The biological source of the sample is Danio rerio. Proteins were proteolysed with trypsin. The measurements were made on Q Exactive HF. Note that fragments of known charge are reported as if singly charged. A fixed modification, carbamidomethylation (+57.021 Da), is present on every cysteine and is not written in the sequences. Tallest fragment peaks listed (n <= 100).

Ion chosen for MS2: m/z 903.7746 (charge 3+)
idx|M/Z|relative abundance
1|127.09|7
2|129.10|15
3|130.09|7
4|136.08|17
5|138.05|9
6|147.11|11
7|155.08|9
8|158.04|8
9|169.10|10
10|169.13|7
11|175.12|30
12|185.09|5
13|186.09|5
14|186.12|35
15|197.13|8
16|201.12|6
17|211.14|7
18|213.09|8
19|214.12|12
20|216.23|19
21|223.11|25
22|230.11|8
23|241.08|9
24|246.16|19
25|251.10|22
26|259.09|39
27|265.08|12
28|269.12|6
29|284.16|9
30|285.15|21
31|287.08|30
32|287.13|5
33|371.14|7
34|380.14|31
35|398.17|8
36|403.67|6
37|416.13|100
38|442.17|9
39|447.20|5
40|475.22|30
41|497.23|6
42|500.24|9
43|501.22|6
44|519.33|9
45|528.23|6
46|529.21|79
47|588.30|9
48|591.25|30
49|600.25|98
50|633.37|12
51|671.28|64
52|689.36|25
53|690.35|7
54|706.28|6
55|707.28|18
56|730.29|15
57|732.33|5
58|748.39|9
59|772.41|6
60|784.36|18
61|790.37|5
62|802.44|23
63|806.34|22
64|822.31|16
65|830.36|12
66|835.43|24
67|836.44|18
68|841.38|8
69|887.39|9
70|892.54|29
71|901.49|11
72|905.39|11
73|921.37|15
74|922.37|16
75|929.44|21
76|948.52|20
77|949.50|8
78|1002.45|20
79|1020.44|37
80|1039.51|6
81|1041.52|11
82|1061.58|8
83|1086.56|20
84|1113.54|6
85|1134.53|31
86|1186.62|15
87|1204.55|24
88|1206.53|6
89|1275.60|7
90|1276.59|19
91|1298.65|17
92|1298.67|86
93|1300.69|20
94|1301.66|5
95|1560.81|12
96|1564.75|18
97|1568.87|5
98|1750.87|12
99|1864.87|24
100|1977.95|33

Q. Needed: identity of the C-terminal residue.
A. K (lysine).

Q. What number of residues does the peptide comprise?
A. 25 residues.

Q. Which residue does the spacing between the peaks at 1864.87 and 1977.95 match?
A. Peak-to-peak difference 113.08; matches leucine or isoleucine (L/I), residue mass 113.08.

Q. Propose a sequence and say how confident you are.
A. NVAM(ox)NSVIN(deam)GQSGTEEIISDNPFKK 85%; NVAM(ox)NSVINGQ(deam)SGTEEIISDNPFKK 5%
The fragments leave the site open.

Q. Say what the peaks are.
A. 129.10 is y1-H2O, 130.09 is y1-NH3, 147.11 is y1, 186.12 is a2, 214.12 is b2, 285.15 is b3, 519.33 is y4, 528.23 is b5-H2O, 529.21 is b5-NH3, 633.37 is y5, 732.33 is b7, 748.39 is y6, 835.43 is y7, 948.52 is y8, 1061.58 is y9, 1204.55 is y22-NH3 2+, 1301.66 is y11-H2O, 1564.75 is y14, 1864.87 is y17, 1977.95 is y18